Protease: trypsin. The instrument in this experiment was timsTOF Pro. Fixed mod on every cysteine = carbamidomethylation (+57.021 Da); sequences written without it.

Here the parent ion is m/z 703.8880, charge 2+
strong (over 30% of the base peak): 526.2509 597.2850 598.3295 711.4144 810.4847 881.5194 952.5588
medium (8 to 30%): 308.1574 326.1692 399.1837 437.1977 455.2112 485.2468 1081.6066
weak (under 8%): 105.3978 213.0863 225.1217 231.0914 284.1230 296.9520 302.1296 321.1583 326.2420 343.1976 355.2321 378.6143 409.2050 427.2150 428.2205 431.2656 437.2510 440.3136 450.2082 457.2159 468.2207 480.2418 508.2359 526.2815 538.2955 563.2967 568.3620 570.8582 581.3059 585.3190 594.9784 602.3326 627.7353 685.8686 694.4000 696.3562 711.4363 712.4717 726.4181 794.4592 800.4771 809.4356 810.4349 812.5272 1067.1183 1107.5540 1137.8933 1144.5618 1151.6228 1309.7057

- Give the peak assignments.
  485.2468 y3 | 598.3295 y4 | 711.4144 y5 | 810.4847 y6 | 881.5194 y7 | 952.5588 y8 | 1081.6066 y9 | 225.1217 b2 | 326.1692 b3 | 455.2112 b4 | 526.2509 b5 | 597.2850 b6 | 696.3562 b7 | 809.4356 b8 | 321.1583 y2-NH3 | 468.2207 y3-NH3 | 581.3059 y4-NH3 | 308.1574 b3-H2O | 437.1977 b4-H2O | 508.2359 b5-H2O | 427.2150 a4 | 326.2420 internal-VLL | 355.2321 internal-AAVL

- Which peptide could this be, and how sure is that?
  [Gln->pyro-Glu]-QLTEAAVLLFYR
Probability: 0.99
Also possible: nothing close

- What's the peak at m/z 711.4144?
  m/z 711.4144 is identified as y5, representing the last 5 residues (LLFYR), charge 1+.